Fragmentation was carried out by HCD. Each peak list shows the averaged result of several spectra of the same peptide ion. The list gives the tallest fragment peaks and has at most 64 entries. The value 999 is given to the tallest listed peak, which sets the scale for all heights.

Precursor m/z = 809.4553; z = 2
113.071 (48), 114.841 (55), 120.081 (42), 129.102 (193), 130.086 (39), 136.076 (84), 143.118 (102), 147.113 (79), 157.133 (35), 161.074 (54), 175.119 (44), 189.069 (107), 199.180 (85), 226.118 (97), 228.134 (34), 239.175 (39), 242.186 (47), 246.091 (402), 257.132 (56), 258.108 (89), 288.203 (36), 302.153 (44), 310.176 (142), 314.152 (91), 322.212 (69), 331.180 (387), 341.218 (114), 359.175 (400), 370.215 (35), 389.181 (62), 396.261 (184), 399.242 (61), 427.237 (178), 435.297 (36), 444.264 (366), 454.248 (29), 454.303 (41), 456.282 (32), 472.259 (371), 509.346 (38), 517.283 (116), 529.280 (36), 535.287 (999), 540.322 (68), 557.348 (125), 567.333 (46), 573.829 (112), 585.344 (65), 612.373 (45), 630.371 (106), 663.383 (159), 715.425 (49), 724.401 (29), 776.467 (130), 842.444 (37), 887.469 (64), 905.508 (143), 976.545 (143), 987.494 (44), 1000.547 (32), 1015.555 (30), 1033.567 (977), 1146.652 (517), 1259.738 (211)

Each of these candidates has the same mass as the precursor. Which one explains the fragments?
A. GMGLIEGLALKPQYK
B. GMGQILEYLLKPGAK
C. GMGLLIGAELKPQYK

C fits best.

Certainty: 99%
Interpreted peaks: y1-H2O (129.10), y1-NH3 (130.09), imm Y (136.08), y1 (147.11), a2 (161.07), b2 (189.07), internal-PQ (226.12), internal-LK (242.19), b3 (246.09), internal-GAE (258.11), internal-MGL (302.15), y2 (310.18), a4 (331.18), b4 (359.18), internal-PQY (389.18), a5 (444.26), b5-H2O (454.25), b5 (472.26), y9^2+ (517.28), y4 (535.29), a6 (557.35), b6-H2O (567.33), y10^2+ (573.83), b6 (585.34), y11^2+ (630.37), y5 (663.38), y13^2+ (715.43), y6 (776.47), b9 (842.44), y7 (905.51), y8 (976.55), y9-H2O (1015.56), y9 (1033.57), y10 (1146.65), y11 (1259.74)